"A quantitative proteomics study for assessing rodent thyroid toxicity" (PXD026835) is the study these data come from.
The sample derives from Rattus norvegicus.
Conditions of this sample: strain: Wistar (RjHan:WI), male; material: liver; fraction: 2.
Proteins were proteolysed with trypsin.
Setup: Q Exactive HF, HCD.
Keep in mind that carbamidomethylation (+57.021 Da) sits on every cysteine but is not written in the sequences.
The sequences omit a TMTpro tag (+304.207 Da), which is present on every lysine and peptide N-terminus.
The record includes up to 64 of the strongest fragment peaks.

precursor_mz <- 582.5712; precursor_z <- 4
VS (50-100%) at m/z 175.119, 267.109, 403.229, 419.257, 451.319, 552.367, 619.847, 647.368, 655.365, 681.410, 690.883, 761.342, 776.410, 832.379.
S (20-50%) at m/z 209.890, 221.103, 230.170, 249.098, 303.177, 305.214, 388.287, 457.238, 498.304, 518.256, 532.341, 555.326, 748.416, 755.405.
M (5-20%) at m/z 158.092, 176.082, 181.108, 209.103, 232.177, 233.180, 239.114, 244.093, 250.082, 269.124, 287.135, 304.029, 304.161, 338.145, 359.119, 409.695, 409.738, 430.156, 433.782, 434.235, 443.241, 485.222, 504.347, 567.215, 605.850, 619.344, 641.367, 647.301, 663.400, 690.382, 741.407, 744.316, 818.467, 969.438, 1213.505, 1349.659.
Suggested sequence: KEENEAAEHETK
Conf.: confident, 99%
Modified residues: only the fixed ones
Matched intensity: 32%
Bond coverage: 10 of 11
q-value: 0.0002
Neutral mass: 2326.256 Da
Order not shown by the fragments: K1-E2
Labelled peaks:
tag ion	305.214
int(AEH)	338.145
y4 2+	409.738
b2 2+	433.782
y1	451.319
b3 2+	498.304
y2	552.367
b4 2+	555.326
b5 2+	619.847
b6 2+	655.365
y3-H2O	663.400
y3	681.410
b7 2+	690.883
b8 2+	755.405
y4	818.467
Probable second peptide in the scan: NIDEHANEDVER, 3+, precursor 582.29. Ions: y1 175.119, y2 304.161, y3 403.229, y4 518.256, b2 532.341, y5 647.301, b3 647.368, y6 761.342, b4 776.410, y7 832.379, y8 969.438, y10 1213.505